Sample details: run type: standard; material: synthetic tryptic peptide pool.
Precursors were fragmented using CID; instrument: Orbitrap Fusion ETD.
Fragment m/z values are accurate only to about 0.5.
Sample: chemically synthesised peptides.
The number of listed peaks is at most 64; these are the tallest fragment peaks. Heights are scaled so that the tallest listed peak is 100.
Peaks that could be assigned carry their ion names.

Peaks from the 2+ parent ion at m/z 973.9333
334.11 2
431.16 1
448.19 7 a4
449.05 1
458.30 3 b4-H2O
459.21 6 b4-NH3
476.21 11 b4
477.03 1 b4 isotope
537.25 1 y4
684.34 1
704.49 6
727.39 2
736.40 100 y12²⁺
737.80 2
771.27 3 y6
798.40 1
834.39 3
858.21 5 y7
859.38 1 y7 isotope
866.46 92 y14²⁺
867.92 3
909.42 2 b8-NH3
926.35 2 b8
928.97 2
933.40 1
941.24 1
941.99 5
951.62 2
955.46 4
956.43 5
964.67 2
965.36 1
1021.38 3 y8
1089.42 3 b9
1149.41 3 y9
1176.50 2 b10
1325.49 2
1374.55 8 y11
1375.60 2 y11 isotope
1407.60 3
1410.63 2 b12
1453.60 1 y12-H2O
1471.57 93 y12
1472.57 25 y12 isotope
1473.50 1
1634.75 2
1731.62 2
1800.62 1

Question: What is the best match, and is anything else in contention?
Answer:
  TNPYPPQQYSSFQM(ox)DK (prob. 0.99)

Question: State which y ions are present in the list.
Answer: y4, y6, y7, y8, y9, y11, y12 and y14.

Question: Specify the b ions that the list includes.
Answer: b4, b8, b9, b10 and b12.

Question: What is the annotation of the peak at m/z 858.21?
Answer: That's y7 at m/z 858.21, in other words the last 7 residues (SSFQMDK), charge 1+.

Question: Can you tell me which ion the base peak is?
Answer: m/z 736.40 = y12²⁺; the last 12 residues (PPQQYSSFQMDK), charge 2+.